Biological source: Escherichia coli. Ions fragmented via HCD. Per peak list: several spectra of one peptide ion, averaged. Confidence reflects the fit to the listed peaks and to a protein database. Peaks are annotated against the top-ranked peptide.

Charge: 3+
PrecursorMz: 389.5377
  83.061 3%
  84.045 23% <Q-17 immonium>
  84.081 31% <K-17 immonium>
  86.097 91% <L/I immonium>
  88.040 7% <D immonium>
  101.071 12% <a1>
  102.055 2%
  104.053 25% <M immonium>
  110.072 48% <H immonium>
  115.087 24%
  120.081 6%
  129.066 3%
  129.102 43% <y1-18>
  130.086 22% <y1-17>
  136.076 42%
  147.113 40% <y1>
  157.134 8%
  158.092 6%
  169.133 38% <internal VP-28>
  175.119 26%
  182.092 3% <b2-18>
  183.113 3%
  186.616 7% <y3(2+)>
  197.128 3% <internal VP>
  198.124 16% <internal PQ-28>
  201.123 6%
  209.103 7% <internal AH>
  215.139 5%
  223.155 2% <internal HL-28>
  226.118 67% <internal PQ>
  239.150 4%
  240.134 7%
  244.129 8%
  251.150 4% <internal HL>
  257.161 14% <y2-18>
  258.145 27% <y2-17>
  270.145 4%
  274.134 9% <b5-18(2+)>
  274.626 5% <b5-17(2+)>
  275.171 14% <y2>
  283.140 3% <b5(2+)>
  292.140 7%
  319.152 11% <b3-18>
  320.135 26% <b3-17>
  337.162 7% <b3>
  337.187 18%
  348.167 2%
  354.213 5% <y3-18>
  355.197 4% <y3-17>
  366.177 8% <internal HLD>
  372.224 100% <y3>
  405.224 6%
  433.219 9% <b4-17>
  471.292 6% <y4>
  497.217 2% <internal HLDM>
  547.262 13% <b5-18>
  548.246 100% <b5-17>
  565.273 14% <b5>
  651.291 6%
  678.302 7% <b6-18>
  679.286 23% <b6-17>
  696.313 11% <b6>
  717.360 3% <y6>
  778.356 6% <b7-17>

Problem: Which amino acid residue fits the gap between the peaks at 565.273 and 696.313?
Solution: With a residue mass of 131.040, methionine (M) matches the gap of 131.040.

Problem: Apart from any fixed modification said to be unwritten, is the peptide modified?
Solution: The answer is no.

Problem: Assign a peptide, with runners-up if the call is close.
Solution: QAHLDMVPQK - 99%

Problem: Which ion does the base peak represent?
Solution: m/z 372.224 is identified as y3, representing the last 3 residues (PQK), charge 1+.

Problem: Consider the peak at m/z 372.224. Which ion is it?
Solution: The ion y3 accounts for m/z 372.224: the last 3 residues (PQK), charge 1+.

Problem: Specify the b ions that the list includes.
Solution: b3, b5 and b6.

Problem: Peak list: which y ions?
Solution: y1, y2, y3, y4 and y6.